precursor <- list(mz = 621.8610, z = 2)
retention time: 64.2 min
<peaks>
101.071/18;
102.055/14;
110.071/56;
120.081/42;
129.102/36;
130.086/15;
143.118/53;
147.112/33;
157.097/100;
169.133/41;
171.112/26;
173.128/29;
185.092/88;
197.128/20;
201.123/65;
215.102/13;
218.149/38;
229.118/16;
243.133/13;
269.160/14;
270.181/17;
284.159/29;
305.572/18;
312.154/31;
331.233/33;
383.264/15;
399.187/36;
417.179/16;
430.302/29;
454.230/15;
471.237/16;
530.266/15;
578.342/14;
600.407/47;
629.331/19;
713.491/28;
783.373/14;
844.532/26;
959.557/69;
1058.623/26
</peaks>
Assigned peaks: 129.102 = y1-H2O | 130.086 = y1-NH3 | 143.118 = internal LG-CO | 147.112 = y1 | 157.097 = a2 | 169.133 = internal PV-CO | 171.112 = internal LG | 185.092 = b2 | 197.128 = internal PV | 201.123 = y2-NH3 | 215.102 = internal VD | 218.149 = y2 | 270.181 = internal GIV | 284.159 = b3 | 312.154 = internal PVD | 331.233 = y3 | 383.264 = internal LGIV | 399.187 = b4 | 417.179 = internal DMLG | 430.302 = y4 | 578.342 = y11++ | 600.407 = y6 | 713.491 = y7 | 844.532 = y8 | 959.557 = y9 | 1058.623 = y10
Putative peptide: SPVDMLGIVLAK (confidence 99%)
Mods: none; Formula: C56H99N13O16S; Error: +1.7 ppm; Cleavages seen: 10 of 11; From protein: Nebulin (Neb, A0A571BF58); Species: Mus musculus; Measured neutral mass: 1241.707 Da; Residues the ladder does not order: G7-I8

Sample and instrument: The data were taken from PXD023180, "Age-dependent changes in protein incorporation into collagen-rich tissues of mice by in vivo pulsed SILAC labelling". Species of origin: Mus musculus. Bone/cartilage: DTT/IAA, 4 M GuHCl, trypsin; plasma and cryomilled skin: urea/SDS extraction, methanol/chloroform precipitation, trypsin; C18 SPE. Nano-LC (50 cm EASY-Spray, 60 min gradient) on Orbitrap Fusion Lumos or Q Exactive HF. Conditions of this sample: treatment: pulsed SILAC heavy lysine diet. Protease for the digest: trypsin. Fragmentation was carried out by HCD.